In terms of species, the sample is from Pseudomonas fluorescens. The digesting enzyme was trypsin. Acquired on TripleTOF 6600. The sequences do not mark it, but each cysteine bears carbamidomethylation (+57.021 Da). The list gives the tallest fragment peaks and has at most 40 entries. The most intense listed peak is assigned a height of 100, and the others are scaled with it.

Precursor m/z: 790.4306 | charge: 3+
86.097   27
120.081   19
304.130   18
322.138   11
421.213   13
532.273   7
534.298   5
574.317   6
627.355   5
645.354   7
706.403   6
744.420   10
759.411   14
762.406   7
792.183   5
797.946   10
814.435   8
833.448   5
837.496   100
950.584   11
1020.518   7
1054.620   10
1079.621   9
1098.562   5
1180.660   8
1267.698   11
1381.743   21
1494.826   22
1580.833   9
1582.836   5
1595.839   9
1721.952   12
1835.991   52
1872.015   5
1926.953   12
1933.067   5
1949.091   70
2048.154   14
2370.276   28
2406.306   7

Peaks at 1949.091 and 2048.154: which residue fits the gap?
Gap: 99.063 | Match: valine (V) | Residue mass: 99.068

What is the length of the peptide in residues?
21 residues.

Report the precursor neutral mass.
2368.270 Da, found by subtracting 1.00728 from the m/z and multiplying the difference by 3.

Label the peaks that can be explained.
627.355 y5; 837.496 y7; 950.584 y8; 1079.621 y9; 1180.660 y10; 1267.698 y11; 1381.743 y12; 1494.826 y13; 1721.952 y15; 1835.991 y16; 1949.091 y17; 2048.154 y18; 322.138 b3; 421.213 b4; 534.298 b5; 304.130 b3-H2O; 86.097 imm(L/I); 120.081 imm(F)

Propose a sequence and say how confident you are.
SSFVLNQVLNSTELPLTHLRT (99%)

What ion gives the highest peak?
The ion y7 accounts for m/z 837.496: the last 7 residues (PLTHLRT), charge 1+.

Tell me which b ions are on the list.
b3, b4 and b5.